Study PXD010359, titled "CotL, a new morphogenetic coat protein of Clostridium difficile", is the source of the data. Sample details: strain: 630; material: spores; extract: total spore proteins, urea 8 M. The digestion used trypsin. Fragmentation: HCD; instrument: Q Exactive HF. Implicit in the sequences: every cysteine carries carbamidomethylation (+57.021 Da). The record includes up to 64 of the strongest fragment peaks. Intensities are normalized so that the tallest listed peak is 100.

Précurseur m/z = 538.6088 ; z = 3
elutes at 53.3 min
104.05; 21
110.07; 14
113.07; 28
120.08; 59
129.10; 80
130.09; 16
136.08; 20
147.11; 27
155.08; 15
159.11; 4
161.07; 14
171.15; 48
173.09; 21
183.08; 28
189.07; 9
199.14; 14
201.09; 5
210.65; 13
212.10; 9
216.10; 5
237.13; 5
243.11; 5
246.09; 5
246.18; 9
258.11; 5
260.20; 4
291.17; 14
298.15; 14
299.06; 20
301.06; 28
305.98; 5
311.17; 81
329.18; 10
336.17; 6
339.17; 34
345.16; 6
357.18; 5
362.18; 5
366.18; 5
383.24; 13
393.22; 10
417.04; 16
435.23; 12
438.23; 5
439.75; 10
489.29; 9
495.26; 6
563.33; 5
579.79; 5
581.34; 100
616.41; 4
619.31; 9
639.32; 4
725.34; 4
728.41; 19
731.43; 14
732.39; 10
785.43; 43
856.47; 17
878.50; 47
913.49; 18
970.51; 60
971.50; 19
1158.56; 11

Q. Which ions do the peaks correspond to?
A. y1 +K (147.11), y2 +V (246.18), y3 +H (383.24), y5 +PT (581.34), y5(2+) (291.17), y6 +F (728.41), y7 +G (785.43), y7(2+) (393.22), y8 +A (856.47), y9 +G (913.49), y10 +G (970.51), y12(2+) +GM (579.79), b2 +EA (201.09), b3 +G (258.11), b4 +V (357.18), y1-18 (129.10), y1-17 (130.09), y5-18 (563.33), b2-18 (183.08), b4-18 (339.17), b5-18 (438.23), b6-18 (495.26), a2 (173.09), a4 (329.18), int GM-28 (161.07), int VV-28 (171.15), int GM (189.07), int VV (199.14), int HV (237.13), int GGAG (243.11), int GMG (246.09), int PTH (336.17), int VGMG (345.16), int PTHV (435.23), immonium M (104.05), immonium H (110.07), immonium F (120.08)

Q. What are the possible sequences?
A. EAGVVGMGGAGFPTHVK (99%)

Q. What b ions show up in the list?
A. b2, b3 and b4.